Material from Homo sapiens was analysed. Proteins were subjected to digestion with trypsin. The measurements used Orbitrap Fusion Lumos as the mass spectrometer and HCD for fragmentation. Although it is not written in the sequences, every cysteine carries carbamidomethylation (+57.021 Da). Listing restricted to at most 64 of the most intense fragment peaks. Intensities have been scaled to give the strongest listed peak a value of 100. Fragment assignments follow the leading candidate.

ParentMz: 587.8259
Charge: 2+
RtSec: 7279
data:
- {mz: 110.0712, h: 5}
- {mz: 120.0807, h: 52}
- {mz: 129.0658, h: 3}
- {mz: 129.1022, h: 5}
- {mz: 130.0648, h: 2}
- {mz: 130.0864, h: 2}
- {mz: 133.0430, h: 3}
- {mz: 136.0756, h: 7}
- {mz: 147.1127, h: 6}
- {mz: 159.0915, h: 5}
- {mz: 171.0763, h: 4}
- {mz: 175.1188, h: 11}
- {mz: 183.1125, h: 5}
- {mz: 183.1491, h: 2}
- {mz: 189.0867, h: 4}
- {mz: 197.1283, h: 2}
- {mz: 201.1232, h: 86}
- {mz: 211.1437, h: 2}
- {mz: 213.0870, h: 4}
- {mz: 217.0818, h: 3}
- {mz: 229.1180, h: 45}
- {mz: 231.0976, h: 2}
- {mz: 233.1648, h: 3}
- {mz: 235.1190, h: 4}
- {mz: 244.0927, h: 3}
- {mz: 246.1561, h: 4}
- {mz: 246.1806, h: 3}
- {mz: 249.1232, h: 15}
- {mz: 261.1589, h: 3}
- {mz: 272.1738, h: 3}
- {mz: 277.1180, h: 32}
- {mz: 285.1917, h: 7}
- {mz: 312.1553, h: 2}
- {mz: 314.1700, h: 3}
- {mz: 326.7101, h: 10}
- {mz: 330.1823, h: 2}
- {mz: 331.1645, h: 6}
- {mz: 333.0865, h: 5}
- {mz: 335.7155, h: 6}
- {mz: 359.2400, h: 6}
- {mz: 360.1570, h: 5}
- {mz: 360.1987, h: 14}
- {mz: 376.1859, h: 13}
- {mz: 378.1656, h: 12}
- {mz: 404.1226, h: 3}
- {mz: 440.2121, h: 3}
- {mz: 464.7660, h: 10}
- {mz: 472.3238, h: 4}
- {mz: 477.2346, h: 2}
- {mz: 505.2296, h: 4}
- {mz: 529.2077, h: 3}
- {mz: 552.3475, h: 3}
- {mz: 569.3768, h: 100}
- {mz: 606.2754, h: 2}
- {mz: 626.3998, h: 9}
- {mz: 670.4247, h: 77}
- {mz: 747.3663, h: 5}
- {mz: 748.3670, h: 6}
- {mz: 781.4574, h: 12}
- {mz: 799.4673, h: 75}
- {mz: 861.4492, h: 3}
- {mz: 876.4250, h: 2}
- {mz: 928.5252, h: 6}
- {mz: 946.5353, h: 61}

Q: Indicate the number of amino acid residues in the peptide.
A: 10 residues.

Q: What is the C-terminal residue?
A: It is arginine (R).

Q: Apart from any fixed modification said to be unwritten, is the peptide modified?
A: Yes; deamidation on N1.

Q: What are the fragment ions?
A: y1 (175.12); y2 (246.16); y3 (359.24); y4 (472.32); y5 (569.38); y5++ (285.19); y6 (670.42); y6++ (335.72); y7 (799.47); y8 (946.54); b2 (229.12); b3 (376.19); b4 (505.23); b5 (606.28); y5-NH3 (552.35); y6-H2O++ (326.71); y7-H2O (781.46); y8-H2O (928.53); y8-H2O++ (464.77); a2 (201.12); a4 (477.23); internal PI-CO (183.15); internal PI (211.14); internal ET-H2O (213.09); internal ET (231.10); internal LF-CO (233.16); internal FE-CO (249.12); internal LF (261.16); internal FE (277.12); internal FET-H2O (360.16); internal FET (378.17); imm(F) (120.08)

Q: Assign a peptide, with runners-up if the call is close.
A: N(deam)LFETPILAR, probability 0.98

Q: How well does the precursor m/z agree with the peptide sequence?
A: Compared with the calculated m/z (587.8270), the error amounts to -1.8 ppm.

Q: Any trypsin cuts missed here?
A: Zero.

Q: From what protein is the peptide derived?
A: Lactadherin (MFGE8, Q08431), residues 356 to 365.